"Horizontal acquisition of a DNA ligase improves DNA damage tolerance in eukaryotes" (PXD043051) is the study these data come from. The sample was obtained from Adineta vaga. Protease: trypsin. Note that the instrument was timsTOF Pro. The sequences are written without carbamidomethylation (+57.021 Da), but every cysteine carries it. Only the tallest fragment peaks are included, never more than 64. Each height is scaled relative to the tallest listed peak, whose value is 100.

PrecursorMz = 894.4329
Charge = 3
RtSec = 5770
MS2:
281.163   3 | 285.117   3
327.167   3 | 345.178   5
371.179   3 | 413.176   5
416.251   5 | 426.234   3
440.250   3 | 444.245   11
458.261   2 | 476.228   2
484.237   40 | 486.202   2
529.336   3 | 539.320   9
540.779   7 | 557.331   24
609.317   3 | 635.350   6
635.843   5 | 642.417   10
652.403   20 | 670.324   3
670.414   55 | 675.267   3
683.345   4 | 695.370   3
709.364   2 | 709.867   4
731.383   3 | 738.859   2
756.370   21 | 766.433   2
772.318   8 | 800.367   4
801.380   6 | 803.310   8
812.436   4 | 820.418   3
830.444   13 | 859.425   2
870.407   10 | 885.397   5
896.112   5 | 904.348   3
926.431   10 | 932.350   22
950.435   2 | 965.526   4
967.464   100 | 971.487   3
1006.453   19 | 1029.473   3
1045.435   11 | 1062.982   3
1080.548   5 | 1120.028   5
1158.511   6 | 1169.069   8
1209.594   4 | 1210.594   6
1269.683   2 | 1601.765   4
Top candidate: GTSVVLICPLDGMEEIPNPFVQHE (very strong)
Mods: only the fixed ones | Formula: C118H185N29O38S2 | Explained intensity: 73% | Backbone bonds with an ion: 12 of 23 | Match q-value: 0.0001 | Residues the ladder does not order: G1-V4, P9-E14, P19-V21, H23-E24
Marked peaks:
285.117 y2
413.176 y3
756.370 y6
870.407 y7
967.464 y8
484.237 y8(2+)
1080.548 y9
540.779 y9(2+)
1209.594 y10
926.431 y16(2+)
1006.453 y17(2+)
1062.982 y18(2+)
1169.069 y20(2+)
345.178 b4
444.245 b5
557.331 b6
670.414 b7
830.444 b8
1601.765 b15
950.435 y8-17
327.167 b4-18
426.234 b5-18
539.320 b6-18
652.403 b7-18
812.436 b8-18
416.251 a5
529.336 a6
642.417 a7
486.202 internal CPLD
609.317 internal PFVQH
1210.594 y10 iso1